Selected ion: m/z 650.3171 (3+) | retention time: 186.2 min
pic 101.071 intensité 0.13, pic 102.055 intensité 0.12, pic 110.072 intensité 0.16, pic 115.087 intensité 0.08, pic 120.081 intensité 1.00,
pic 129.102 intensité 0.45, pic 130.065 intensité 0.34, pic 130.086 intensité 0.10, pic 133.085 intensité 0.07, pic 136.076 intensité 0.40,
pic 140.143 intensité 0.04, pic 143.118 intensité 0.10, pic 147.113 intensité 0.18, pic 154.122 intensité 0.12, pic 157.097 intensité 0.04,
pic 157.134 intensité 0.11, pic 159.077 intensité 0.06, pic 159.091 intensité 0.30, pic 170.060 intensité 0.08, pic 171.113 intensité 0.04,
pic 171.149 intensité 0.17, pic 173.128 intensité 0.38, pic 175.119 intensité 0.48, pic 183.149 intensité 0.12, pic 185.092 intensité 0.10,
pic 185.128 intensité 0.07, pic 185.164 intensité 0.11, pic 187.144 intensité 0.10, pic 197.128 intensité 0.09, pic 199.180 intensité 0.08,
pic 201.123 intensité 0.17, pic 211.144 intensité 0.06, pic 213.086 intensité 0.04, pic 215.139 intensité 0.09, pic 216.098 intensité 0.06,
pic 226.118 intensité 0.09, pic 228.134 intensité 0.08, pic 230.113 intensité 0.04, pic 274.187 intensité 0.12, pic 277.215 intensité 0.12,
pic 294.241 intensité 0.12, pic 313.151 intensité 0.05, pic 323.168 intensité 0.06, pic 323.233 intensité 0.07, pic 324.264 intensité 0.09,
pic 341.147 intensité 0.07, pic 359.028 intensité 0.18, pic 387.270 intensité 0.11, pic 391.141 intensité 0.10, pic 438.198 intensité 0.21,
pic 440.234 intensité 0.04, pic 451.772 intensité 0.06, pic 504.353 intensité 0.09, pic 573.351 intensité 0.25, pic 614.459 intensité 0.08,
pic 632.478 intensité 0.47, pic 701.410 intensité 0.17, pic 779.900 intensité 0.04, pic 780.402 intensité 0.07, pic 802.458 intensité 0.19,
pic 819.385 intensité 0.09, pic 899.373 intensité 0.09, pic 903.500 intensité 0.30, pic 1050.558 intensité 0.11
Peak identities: y(1) +R at 175.119, y(2) +V at 274.187, y(3) +L at 387.270, y(4) +W at 573.351, y(5) +Q at 701.410, y(6) +T at 802.458, y(7) +T at 903.500, y(8) +F at 1050.558, y(13)²⁺ at 779.900, b(3) +WGM(ox) at 391.141, b(8) at 899.373, int PPQ at 323.168, int PQD at 341.147, int PPQD at 438.198, immonium Q at 101.071, immonium F at 120.081, immonium W at 159.091, y(13)²⁺ 13C at 780.402
What it could be:
- WGM(ox)PPQDAFTTQWLVR (0.99)
Mods: oxidation on M3; Theoretical neutral mass: 1947.9302 Da; Precursor error: -0.4 ppm; Explained intensity: 39%; Backbone bonds with an ion: 9 of 15; Species: Homo sapiens; Observed mass: 1947.929 Da; Residues whose order the peaks leave open: W1-M3, P4-A8

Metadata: Organism(s): Homo sapiens. Conditions of this sample: material: peripheral blood mononuclear cells; treatment: untreated control; extract: nuclear proteins; method: Q Exactive LC-MS/MS. The proteins had been digested by trypsin. MS/MS fragmentation: HCD.